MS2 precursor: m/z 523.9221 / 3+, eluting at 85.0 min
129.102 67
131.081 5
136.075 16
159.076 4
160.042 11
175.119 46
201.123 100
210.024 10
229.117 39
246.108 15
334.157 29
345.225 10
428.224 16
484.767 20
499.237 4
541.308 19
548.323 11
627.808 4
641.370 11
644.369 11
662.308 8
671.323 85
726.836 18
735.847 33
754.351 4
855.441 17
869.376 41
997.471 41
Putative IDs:
1. VESGTVKDETWYR	99%
PTMs: none
Precursor mass error: -1.7 ppm
Share of listed intensity explained: 66%
Protein: Cell division protein (PP_5090, Q88CU0)
Location: 184-196
Explained peaks:
mz,ion
131.08,internal-GT-CO
136.08,imm Y
159.08,internal-GT
175.12,y(1)
201.12,a(2)
229.12,b(2)
246.11,internal-SGT
499.24,y(7)++
627.81,y(10)++
671.32,y(11)++
726.84,y(12)-H2O++
735.85,y(12)++
754.35,y(5)
869.38,y(6)
997.47,y(7)

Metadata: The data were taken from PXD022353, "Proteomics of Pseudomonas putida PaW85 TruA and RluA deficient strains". Biological source: Pseudomonas putida KT2440. The proteins were cleaved with trypsin. Acquisition instrument: LTQ Orbitrap XL.